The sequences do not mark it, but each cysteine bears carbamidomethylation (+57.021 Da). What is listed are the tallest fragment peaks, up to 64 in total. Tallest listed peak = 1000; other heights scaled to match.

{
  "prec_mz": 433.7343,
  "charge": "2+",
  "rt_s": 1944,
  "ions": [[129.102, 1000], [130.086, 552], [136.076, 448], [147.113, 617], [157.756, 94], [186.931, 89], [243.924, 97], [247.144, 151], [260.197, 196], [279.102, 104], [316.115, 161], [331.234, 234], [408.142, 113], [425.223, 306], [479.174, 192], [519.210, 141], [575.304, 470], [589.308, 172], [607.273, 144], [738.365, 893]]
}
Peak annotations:
| m/z | ion |
|---|---|
| 147.113 | y1+ +K |
| 260.197 | y2+ +L |
| 331.234 | y3+ +A |
| 575.304 | y5+ +DE |
| 738.365 | y6+ +Y |
| 607.273 | b5+ |
| 129.102 | y1-H2O+ |
| 130.086 | y1-NH3+ |
| 519.210 | b4-NH3+ |
| 425.223 | p-NH3++ |
| 316.115 | internal-DEA |
| 408.142 | internal-YDE |
| 479.174 | internal-YDEA |
| 136.076 | immonium Y |
Top hit: KYDEALK
Assignment confidence: firm, 99%
Calculated monoisotopic mass: 865.4545 Da | Backbone bonds with an ion: 5 of 6 | Source protein: Mitochondrial outer membrane protein OM45 (OM45, P16547) | Protein's organism: Saccharomyces cerevisiae | Precursor neutral mass: 865.454 Da

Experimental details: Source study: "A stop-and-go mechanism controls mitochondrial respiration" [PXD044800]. Material from Saccharomyces cerevisiae was analysed. Digestion enzyme: trypsin. Source instrument: Orbitrap Exploris 480.